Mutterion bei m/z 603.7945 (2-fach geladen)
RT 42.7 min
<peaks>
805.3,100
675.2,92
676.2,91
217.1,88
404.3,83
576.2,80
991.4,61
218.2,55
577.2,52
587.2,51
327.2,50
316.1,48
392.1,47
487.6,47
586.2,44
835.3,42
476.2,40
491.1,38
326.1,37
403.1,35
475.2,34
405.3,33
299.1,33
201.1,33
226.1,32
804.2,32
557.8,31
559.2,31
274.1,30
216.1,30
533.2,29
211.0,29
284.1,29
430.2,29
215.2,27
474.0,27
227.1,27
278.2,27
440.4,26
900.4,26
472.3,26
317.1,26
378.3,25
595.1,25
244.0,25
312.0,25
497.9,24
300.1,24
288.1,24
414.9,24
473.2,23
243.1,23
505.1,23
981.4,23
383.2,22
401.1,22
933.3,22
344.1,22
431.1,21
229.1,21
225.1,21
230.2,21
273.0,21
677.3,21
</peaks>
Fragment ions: 404.3 (y(3)), 475.2 (y(4)), 576.2 (y(5)), 675.2 (y(6)), 804.2 (y(7)), 217.1 (b(2)), 403.1 (b(3))
First choice: TDWEVTAWAK
ID confidence: 0.99
Formula: C56H79N13O17; Matched intensity: 19%; Cleavages seen: 6 of 9; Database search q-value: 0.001; Species: Bacillus subtilis; Precursor neutral mass: 1205.574 Da

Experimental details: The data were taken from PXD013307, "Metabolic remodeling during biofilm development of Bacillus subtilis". Sample organism: Bacillus subtilis subsp. subtilis NCIB 3610 = ATCC 6051 = DSM 10. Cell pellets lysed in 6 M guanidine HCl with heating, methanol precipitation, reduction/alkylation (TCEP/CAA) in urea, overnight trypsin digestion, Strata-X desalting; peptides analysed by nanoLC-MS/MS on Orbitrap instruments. Sample details: strain: NCIB 3610; material: pellicle biofilm cells; time: 32 h. Enzyme: trypsin. The peptide ions were fragmented by HCD. Low-resolution MS/MS; allow 0.5 m/z on fragment masses.